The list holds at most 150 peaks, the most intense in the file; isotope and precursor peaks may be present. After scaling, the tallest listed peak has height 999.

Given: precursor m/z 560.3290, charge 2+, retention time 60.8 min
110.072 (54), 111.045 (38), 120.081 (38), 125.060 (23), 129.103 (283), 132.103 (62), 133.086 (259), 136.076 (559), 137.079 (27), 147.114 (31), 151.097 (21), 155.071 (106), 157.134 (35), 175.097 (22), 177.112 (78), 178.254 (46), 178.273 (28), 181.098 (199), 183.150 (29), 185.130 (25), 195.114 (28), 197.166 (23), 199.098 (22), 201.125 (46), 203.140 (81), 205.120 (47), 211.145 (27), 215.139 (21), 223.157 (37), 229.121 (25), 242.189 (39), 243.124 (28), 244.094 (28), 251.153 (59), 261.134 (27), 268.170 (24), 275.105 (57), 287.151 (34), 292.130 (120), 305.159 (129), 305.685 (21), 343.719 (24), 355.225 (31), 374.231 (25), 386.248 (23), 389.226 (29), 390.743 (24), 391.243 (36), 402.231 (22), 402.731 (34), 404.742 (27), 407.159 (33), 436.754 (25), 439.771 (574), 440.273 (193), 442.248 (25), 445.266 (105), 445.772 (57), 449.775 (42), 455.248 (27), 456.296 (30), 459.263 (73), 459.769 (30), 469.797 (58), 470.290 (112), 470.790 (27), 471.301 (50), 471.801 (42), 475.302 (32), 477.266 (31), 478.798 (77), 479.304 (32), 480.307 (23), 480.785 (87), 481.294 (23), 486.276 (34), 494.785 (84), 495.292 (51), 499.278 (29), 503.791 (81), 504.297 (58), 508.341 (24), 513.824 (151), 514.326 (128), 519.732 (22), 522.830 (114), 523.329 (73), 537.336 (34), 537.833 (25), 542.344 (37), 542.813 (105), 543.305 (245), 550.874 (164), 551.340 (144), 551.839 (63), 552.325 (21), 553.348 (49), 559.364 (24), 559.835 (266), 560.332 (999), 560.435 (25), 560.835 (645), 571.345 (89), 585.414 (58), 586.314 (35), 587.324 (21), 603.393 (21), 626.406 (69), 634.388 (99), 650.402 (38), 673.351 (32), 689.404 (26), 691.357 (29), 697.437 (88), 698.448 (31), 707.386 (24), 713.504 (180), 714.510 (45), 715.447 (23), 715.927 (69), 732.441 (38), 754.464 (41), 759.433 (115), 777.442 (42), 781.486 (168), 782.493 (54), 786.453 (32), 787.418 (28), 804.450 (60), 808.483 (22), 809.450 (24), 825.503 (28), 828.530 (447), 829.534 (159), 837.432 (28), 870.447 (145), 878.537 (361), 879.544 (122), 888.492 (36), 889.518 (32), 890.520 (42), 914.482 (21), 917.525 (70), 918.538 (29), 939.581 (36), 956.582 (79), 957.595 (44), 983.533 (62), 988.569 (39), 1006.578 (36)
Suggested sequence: YQDKRLLAL 0.99
Theoretical neutral mass: 1118.6448 Da
Precursor error: -1.2 ppm
Intensity explained: 36%
Backbone bonds with an ion: 8 of 8
From protein: DDB1- and CUL4-associated factor 5 (DCAF5, Q96JK2)
Residues: 519-527
Observed mass: 1118.643 Da
Residues the ladder does not order: none
Labelled peaks: y1 (132.103) | Imm-Y (136.076) | Imm-Y 13C (137.079) | y2-H2O (185.130) | y2 (203.140) | b2-NH3 (275.105) | b2 (292.130) | b6^2 (402.731) | b3 (407.159) | b7^2 (459.263) | y8-H2O^2 (469.797) | y8-NH3^2 (470.290) | y8-NH3^2 13C (470.790) | y8^2 (478.798) | y8^2 13C (479.304) | b8-NH3^2 (486.276) | b8^2 (494.785) | prec^2 (560.332) | prec^2 13C (560.835) | y5 (585.414) | b5-H2O (673.351) | b5 (691.357) | y6 (713.504) | y6 13C (714.510) | b6-NH3 (787.418) | b6 (804.450) | y7 (828.530) | y7 13C (829.534) | b7 (917.525) | y8-NH3 (939.581) | y8 (956.582) | b8 (988.569)

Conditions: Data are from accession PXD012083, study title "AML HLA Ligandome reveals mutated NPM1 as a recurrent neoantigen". Species: Homo sapiens. Cell lysis, HLA class I capture with W6/32 or HLA-DR capture with L243 on Protein A Sepharose, acetic acid elution, MWCO filtration, C18 StageTip desalting; nanoLC-MS/MS on in-house C18 columns, Orbitrap Elite (patients) or Fusion Lumos (cell lines). Recorded for this sample: clinical group: acute myeloid leukemia; extract: HLA-bound peptides (immunoprecipitation). Enzyme field: none; sample not digested. Fragmented using HCD.